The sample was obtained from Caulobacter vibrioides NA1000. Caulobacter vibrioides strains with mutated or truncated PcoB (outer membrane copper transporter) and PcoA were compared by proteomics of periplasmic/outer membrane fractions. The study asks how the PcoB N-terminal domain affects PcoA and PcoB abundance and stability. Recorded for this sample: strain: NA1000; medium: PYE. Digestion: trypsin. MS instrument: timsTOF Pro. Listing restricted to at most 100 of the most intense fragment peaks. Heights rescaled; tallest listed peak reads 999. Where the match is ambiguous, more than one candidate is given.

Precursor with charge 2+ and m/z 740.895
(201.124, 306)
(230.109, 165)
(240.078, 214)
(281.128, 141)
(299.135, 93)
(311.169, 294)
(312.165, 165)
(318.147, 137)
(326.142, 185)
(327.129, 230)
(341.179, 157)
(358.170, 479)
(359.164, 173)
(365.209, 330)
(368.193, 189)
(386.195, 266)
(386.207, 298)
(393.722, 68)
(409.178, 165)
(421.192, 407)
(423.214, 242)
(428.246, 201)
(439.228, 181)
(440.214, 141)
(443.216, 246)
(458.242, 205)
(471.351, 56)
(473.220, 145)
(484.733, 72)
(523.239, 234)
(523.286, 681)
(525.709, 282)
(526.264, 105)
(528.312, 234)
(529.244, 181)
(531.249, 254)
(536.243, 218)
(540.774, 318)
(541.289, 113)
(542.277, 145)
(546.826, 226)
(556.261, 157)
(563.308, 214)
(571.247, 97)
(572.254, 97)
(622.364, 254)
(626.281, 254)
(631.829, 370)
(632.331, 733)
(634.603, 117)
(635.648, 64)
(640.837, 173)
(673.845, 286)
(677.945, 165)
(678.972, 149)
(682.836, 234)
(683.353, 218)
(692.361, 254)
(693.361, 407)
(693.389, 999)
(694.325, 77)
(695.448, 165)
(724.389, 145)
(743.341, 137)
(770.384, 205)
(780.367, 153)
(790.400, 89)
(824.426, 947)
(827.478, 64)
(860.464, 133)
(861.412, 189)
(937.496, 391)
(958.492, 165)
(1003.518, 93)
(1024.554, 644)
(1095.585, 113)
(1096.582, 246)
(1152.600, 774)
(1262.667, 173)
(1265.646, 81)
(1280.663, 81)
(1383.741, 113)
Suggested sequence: VTQGASLMAVSAFAK - almost certain, 99%
Modifications: none
Molecular formula: C65H109N17O20S
Calculated monoisotopic mass: 1479.7755 Da
Bonds covered: 8 of 14
Protein match: Putative transcription activator protein HfaB (hfaB, P27343)
Position in protein: 91-105
Taxon: Caulobacter vibrioides
Order not shown by the fragments: V1-T2, S6-L7, S11-K15
Fragment matches:
| m/z | ion |
|---|---|
| 201.124 | b2 |
| 311.169 | b3-H2O |
| 358.170 | TQGA internal |
| 368.193 | b4-H2O |
| 386.207 | b4 |
| 439.228 | b5-H2O |
| 440.214 | b5-NH3 |
| 523.286 | y5 |
| 526.264 | b6-H2O |
| 622.364 | y6 |
| 631.829 | y13-H2O++ |
| 632.331 | y13-NH3++ |
| 640.837 | y13++ |
| 682.836 | y14-NH3++ |
| 693.389 | y7 |
| 770.384 | b8-H2O |
| 824.426 | y8 |
| 958.492 | b10 |
| 1024.554 | y10 |
| 1095.585 | y11 |
| 1152.600 | y12 |
| 1262.667 | y13-H2O |
| 1280.663 | y13 |